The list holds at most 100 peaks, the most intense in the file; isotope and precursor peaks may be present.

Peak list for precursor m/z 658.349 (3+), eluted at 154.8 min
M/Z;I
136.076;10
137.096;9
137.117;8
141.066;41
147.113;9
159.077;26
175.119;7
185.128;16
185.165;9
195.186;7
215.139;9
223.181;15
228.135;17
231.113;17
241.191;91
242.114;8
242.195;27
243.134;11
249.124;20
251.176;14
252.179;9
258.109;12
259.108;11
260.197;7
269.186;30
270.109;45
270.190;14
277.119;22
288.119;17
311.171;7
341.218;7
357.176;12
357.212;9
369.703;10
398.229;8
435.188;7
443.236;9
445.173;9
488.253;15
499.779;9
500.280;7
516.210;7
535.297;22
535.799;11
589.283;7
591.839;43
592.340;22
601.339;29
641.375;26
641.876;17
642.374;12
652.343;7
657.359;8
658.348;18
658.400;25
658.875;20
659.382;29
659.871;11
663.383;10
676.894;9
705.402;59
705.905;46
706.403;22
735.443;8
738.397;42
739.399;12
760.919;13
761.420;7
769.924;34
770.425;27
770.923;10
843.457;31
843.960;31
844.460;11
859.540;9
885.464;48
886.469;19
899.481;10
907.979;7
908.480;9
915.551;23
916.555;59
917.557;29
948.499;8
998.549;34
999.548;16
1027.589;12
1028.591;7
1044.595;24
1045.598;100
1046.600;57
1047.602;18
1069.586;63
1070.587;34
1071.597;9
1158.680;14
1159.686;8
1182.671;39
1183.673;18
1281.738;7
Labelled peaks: 185.128 y1 +R[Label:13C(6)15N(4)] | 357.212 y3 +AT | 488.253 y4 +M | 601.339 y5 +L | 738.397 y6 +H | 369.703 y6 2+ | 885.464 y7 +F | 443.236 y7 2+ | 998.549 y8 +L | 499.779 y8 2+ | 1069.586 y9 +A | 535.297 y9 2+ | 1182.671 y10 +I | 591.839 y10 2+ | 1281.738 y11 +V | 641.375 y11 2+ | 676.894 y12 2+ +A | 705.402 y13 2+ +G | 769.924 y14 2+ +E | 843.457 y15 2+ +F | 907.979 y16 2+ +E | 159.077 b2 +GT | 288.119 b3 +E | 435.188 b4 +F | 760.919 y14-H2O 2+ | 141.066 b2-H2O | 270.109 b3-H2O | 652.343 p-H2O 3+ | 658.348 p 3+ | 228.135 GAV internal | 249.124 EF-CO internal | 258.109 EGA internal | 259.108 EF-H2O internal | 277.119 EF internal | 341.218 GAVI internal | 357.176 EGAV internal | 500.280 y8 2+ M+1 | 535.799 y9 2+ M+1 | 592.340 y10 2+ M+1 | 641.876 y11 2+ M+1 | 642.374 y11 2+ M+2 | 705.905 y13 2+ M+1 | 706.403 y13 2+ M+2 | 739.399 y6 M+1 | 761.420 y14-H2O 2+ M+1 | 770.425 y14 2+ M+1 | 770.923 y14 2+ M+2 | 843.960 y15 2+ M+1 | 844.460 y15 2+ M+2 | 886.469 y7 M+1 | 908.480 y16 2+ M+1 | 999.548 y8 M+1 | 1070.587 y9 M+1 | 1071.597 y9 M+2 | 1183.673 y10 M+1
What it could be:
  GTEFEGAVIALFHLMATR[Label:13C(6)15N(4)]: firm, 99%
Formula: C83[13C]6H139N19[15N]4O25S
Calculated monoisotopic mass: 1972.0116 Da
Explained intensity: 58%
Order not fixed by the main ion series: G1-T2, A16-T17

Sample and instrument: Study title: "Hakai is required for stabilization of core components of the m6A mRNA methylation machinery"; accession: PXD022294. The sample originates from Drosophila melanogaster. Recorded for this sample: strain: S2R+; material: cells; silac mix: Hakai knockdown (heavy) vs lacZ control knockdown (light), forward. The protease here was trypsin. Setup: Q Exactive Plus, HCD.